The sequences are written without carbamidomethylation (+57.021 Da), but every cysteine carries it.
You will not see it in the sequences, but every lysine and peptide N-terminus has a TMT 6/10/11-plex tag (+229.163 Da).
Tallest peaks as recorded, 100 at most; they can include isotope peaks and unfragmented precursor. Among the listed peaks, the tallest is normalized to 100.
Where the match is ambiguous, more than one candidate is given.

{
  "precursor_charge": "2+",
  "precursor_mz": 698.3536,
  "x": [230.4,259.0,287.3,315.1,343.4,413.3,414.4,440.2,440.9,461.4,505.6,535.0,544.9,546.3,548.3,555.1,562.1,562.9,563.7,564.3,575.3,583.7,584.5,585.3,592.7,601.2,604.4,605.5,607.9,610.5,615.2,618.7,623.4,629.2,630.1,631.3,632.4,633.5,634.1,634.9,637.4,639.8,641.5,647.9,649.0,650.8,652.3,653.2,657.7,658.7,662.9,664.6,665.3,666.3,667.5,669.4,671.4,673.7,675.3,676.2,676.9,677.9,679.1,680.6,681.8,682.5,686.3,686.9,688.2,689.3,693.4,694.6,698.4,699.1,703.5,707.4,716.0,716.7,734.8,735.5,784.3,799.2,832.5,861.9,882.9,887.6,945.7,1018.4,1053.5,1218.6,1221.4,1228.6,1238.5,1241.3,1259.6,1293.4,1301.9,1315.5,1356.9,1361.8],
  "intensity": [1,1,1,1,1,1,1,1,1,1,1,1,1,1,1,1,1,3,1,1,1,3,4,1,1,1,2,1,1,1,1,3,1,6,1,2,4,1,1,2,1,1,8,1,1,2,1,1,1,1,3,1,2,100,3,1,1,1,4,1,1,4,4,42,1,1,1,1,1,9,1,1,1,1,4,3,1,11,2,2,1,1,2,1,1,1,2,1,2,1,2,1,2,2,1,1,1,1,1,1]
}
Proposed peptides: no confident match
Observed mass: 1394.693 Da

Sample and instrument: Sample organism: Saccharomyces cerevisiae. The sample: run type: fraction series; method: TMT 2-plex, multinotch SPS-MS3, Orbitrap Fusion; fraction: super-fraction 2. Fragment m/z values are accurate only to about 0.5.